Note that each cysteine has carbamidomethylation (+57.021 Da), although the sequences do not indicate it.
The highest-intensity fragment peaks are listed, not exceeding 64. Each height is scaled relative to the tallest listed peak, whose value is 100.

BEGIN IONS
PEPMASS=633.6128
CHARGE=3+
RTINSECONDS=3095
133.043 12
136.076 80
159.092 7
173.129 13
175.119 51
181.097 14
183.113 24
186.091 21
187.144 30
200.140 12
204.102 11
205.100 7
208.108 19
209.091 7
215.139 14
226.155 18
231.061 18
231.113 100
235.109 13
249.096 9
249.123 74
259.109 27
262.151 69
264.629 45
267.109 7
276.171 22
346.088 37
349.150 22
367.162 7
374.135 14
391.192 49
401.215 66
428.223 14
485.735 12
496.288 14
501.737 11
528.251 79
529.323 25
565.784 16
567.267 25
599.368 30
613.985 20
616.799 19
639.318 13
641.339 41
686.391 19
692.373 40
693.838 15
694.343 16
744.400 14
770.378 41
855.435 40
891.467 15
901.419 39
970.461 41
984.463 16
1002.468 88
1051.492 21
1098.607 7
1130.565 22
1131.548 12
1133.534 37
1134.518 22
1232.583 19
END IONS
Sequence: EFDDDFKTMELHESR [99%]
PTMs: none | Elemental formula: C81H119N21O30S | Error: +0.7 ppm | Explained intensity: 42% | Bond coverage: 10 of 14 | Protein: SHSP domain-containing protein (DPMN_013538, A0A9D4S2L9) | Taxon: Dreissena polymorpha | Order not shown by the fragments: E1-D5
Ions assigned:
  1002.468 y8+
  528.251 y4+
  249.123 a2+
  262.151 y2+
  175.119 y1+
  391.192 y3+
  264.629 y4++
  770.378 y6+
  641.339 y5+
  901.419 y7+
  346.088 int(DDD)
  259.109 b2-H2O+
  1130.565 y9+
  565.784 y9++
  984.463 y8-H2O+
  374.135 b3-H2O+
  639.318 y10++
  501.737 y8++

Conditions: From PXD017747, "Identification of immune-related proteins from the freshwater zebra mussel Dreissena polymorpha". This sample is of Dreissena polymorpha origin. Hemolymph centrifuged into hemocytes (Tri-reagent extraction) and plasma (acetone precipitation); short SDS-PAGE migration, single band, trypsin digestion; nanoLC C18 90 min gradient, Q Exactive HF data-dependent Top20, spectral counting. Protease used: trypsin. The peptides were measured on Q Exactive HF.